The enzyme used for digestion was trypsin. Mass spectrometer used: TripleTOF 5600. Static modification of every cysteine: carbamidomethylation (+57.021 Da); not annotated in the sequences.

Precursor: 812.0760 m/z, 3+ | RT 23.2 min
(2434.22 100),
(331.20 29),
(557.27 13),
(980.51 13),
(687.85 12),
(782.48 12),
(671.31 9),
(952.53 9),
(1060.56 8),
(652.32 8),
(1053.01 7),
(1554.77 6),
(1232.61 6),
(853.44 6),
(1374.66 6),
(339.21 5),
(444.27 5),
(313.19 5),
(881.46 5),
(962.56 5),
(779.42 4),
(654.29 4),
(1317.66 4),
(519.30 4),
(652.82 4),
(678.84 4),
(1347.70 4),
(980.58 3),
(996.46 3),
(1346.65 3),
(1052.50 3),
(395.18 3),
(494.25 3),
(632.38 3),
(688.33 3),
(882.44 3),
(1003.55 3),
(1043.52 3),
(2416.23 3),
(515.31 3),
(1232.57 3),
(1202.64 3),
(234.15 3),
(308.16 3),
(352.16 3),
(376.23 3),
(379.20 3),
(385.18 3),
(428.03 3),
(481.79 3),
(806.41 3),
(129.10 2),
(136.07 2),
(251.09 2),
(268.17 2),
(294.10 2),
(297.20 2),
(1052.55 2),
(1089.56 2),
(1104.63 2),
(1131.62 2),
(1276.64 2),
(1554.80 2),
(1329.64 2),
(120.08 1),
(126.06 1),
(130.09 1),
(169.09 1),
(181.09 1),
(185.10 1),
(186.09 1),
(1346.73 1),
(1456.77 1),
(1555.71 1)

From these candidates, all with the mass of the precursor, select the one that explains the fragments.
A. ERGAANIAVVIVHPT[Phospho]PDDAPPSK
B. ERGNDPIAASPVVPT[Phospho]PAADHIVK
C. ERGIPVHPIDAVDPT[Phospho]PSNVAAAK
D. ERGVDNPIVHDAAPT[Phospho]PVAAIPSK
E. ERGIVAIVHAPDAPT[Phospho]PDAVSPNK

Which one? D, ERGVDNPIVHDAAPT[Phospho]PVAAIPSK. Series b and y, matched ions: 3 for A, 0 for B, 0 for C, 16 for D and 0 for E.

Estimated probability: 0.99
Annotation: 129.10 is y1-H2O, 130.09 is y1-NH3, 268.17 is int. PVA, 313.19 is y3-H2O, 331.20 is y3, 339.21 is int. PVAA, 352.16 is int. VHD, 481.79 is y10-H3PO4^2, 515.31 is y5, 557.27 is b5, 652.32 is b12^2, 654.29 is b6-NH3, 671.31 is b6, 678.84 is b13-H2O^2, 687.85 is b13^2, 779.42 is prec-H3PO4^3, 782.48 is y8, 806.41 is prec-NH3^3, 881.46 is b8, 882.44 is y17^2, 952.53 is a9, 962.56 is y10-H3PO4, 980.51 is b9, 1003.55 is b20-H3PO4^2, 1043.52 is y10-NH3, 1052.50 is b20^2, 1060.56 is y10, 1104.63 is y12-H3PO4, 1202.64 is y12, 1232.61 is b11, 1317.66 is y13, 1374.66 is b13, 1554.77 is b15-H3PO4, 2434.22 is prec